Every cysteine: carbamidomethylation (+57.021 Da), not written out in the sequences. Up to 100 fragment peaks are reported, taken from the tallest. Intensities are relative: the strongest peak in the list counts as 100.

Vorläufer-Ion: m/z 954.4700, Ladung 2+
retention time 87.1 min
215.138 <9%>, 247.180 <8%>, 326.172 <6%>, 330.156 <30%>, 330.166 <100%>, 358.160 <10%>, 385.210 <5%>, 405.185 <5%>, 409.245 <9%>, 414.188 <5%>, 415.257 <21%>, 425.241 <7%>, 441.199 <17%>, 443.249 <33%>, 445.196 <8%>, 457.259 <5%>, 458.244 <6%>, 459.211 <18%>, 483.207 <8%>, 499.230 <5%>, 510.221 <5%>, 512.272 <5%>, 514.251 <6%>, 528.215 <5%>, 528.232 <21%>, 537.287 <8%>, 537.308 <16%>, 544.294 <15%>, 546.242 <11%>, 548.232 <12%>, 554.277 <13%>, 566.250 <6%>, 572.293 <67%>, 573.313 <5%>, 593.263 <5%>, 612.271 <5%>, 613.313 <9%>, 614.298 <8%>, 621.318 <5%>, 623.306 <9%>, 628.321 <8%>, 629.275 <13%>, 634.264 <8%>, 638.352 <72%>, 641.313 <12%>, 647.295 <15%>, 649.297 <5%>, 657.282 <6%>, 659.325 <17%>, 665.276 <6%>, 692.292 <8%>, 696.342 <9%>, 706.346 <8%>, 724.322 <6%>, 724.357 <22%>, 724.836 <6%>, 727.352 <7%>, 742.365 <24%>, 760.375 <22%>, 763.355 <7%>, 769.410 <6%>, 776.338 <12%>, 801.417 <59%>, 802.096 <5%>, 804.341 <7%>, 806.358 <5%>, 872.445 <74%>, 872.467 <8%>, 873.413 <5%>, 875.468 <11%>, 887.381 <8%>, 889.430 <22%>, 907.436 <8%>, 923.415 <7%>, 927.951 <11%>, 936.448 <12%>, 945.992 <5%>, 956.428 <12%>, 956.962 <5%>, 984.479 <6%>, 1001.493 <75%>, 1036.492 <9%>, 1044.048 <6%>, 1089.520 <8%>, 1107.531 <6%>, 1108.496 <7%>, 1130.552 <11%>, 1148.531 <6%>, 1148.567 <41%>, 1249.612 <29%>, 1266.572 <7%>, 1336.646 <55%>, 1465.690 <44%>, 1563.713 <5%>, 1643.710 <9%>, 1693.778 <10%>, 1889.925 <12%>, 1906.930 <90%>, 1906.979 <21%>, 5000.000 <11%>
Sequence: TIDIESTFEAYTQYVK (prob. 99%)
Chemical formula: C87H130N18O30
Error: +2.8 ppm
Share of listed intensity explained: 58%
Bonds covered: 12 of 15
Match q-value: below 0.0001
Stretches of unproven order: T1-I2, Y14-K16
Ions assigned:
mz,ion
215.138,b2
330.166,b3
358.160,int(DIE)
409.245,y3
415.257,a4
425.241,b4-H2O
443.249,b4
445.196,int(DIES)
537.308,y4
544.294,a5
554.277,b5-H2O
572.293,b5
621.318,y5-NH3
638.352,y5
641.313,b6-H2O
659.325,b6
724.836,y12-NH3²⁺
742.365,b7-H2O
760.375,b7
801.417,y6
872.445,y7
889.430,b8-H2O
907.436,b8
984.479,y8-NH3
1001.493,y8
1036.492,b9
1089.520,b10-H2O
1107.531,b10
1130.552,y9-H2O
1148.567,y9
1249.612,y10
1336.646,y11
1465.690,y12
1693.778,y14

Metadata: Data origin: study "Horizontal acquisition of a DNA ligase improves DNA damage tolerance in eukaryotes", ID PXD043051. The sample was taken from Adineta vaga. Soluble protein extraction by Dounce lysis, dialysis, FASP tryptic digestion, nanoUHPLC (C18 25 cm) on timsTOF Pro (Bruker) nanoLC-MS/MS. Sample details: material: whole animal soluble protein extract. The proteins were cleaved with trypsin. The spectra were recorded on timsTOF Pro.